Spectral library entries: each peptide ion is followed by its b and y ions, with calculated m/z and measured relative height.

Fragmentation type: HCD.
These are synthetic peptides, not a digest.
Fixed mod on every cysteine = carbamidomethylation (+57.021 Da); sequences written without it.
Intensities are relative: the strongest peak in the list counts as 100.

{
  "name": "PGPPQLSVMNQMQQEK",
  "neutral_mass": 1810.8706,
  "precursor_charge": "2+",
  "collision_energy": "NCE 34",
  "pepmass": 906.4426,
  "peakList": {"147.113": [31, "y(1)"],"155.081": [71, "b(2)"],"252.134": [22, "b(3)"],"276.155": [13, "y(2)"],"349.187": [11, "b(4)"],"404.214": [16, "y(3)"],"477.246": [28, "b(5)"],"532.273": [16, "y(4)"],"590.330": [20, "b(6)"],"663.313": [21, "y(5)"],"776.430": [10, "b(8)"],"780.879": [19, "y(13)²⁺"],"791.372": [12, "y(6)"],"829.405": [100, "y(14)²⁺"],"905.415": [31, "y(7)"],"907.471": [10, "b(9)"],"1021.514": [7, "b(10)"],"1036.455": [55, "y(8)"],"1135.523": [17, "y(9)"],"1222.555": [75, "y(10)"],"1335.640": [34, "y(11)"],"1560.751": [39, "y(13)"]}
}

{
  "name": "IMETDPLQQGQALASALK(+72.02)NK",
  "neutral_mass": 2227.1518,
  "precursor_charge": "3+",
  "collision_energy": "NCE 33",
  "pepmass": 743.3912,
  "peakList": {"147.113": [100, "y(1)"],"245.132": [17, "b(2)"],"261.156": [7, "y(2)"],"374.174": [5, "b(3)"],"461.272": [5, "y(3)"],"590.249": [5, "b(5)"],"645.393": [3, "y(5)"],"732.425": [9, "y(6)"],"800.386": [3, "b(7)"],"803.462": [11, "y(7)"],"916.546": [9, "y(8)"],"987.583": [7, "y(9)"],"1056.503": [5, "b(9)"]}
}

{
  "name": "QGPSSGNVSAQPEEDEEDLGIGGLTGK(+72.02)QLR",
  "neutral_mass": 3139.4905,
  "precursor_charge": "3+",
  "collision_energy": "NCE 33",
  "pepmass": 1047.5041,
  "peakList": {"175.119": [20, "y(1)"],"288.203": [6, "y(2)"],"416.262": [10, "y(3)"],"673.399": [31, "y(5)"],"727.337": [8, "b(8)"],"774.447": [30, "y(6)"],"814.369": [6, "b(9)"],"885.406": [14, "b(10)"],"887.531": [11, "y(7)"],"944.552": [32, "y(8)"],"1001.574": [100, "y(9)"],"1013.465": [21, "b(11)"],"1114.658": [16, "y(10)"],"1171.679": [48, "y(11)"]}
}

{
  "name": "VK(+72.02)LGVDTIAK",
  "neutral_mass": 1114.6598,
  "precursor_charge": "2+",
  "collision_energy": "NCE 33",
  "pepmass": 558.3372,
  "peakList": {"147.113": [31, "y(1)"],"218.150": [18, "y(2)"],"300.192": [61, "b(2)"],"331.234": [11, "y(3)"],"413.276": [8, "b(3)"],"432.282": [15, "y(4)"],"470.297": [3, "b(4)"],"508.803": [8, "y(9)²⁺"],"547.309": [10, "y(5)"],"569.366": [2, "b(5)"],"646.377": [5, "y(6)"],"703.398": [61, "y(7)"],"785.440": [2, "b(7)"],"816.483": [100, "y(8)"],"1016.599": [14, "y(9)"]}
}

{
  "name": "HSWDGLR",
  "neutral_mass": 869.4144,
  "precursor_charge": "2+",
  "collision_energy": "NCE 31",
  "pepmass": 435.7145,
  "peakList": {"175.119": [40, "y(1)"],"225.098": [52, "b(2)"],"288.203": [1, "y(2)"],"292.117": [1, "b(5)²⁺"],"345.224": [58, "y(3)"],"411.178": [1, "b(3)"],"460.251": [13, "y(4)"],"526.204": [9, "b(4)"],"583.226": [3, "b(5)"],"646.331": [44, "y(5)"],"696.310": [3, "b(6)"],"733.363": [100, "y(6)"]}
}